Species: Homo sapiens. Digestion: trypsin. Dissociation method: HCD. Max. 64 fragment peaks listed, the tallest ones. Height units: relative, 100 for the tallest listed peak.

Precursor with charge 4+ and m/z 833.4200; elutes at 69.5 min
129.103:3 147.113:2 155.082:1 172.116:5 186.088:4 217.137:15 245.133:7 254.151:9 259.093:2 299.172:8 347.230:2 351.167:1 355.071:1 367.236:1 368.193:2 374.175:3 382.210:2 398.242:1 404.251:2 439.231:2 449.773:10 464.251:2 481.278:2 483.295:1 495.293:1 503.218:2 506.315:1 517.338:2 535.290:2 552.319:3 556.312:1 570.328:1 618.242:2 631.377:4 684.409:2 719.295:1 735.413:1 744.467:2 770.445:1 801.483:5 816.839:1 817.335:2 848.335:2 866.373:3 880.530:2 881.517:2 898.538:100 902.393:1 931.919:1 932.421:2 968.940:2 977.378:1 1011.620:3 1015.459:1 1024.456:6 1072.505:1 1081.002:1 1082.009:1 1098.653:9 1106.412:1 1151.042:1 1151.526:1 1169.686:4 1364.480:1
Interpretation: MIEEDTEEEEEKASVLGQLASLPGLNLGSLK via the M+1 peak
Conf.: high, 85%
Close rivals: MIEEDTEEEEEKASVLGQ[+0.9840]LASLPGLNLGSLK (very low, 5%)
The 1 Da shift has two readings: isotope or deamidation.
Backbone bonds with an ion: 21 of 30 | From protein: Complexin-3 (CPLX3, Q8WVH0) | Protein positions: 108-138 | Measured neutral mass: 3329.651 Da (M+1 peak)
Marked peaks under the best match: 129.103 (y1-H2O) | 147.113 (y1) | 155.082 (internal PG) | 186.088 (internal GQ) | 217.137 (a2) | 245.133 (b2) | 259.093 (internal EE) | 299.172 (internal LGQ) | 347.230 (y3) | 374.175 (b3) | 382.210 (internal PGLN) | 398.242 (internal VLGQ) | 404.251 (y4) | 449.773 (y9^2+) | 495.293 (internal PGLNL) | 503.218 (b4) | 506.315 (y10^2+) | 517.338 (y5) | 552.319 (internal PGLNLG) | 618.242 (b5) | 631.377 (y6) | 719.295 (b6) | 744.467 (y7) | 801.483 (y8) | 816.839 (b14-H2O^2+) | 817.335 (b14-H2O^2+ isotope) | 848.335 (b7) | 866.373 (b15-H2O^2+) | 880.530 (y9-H2O) | 881.517 (y9-NH3) | 898.538 (y9) | 931.919 (b16^2+) | 932.421 (b16^2+ isotope) | 977.378 (b8) | 1011.620 (y10) | 1015.459 (b18-H2O^2+) | 1024.456 (b18^2+) | 1081.002 (b19^2+) | 1098.653 (y11) | 1106.412 (b9) | 1151.526 (b21-NH3^2+) | 1169.686 (y12)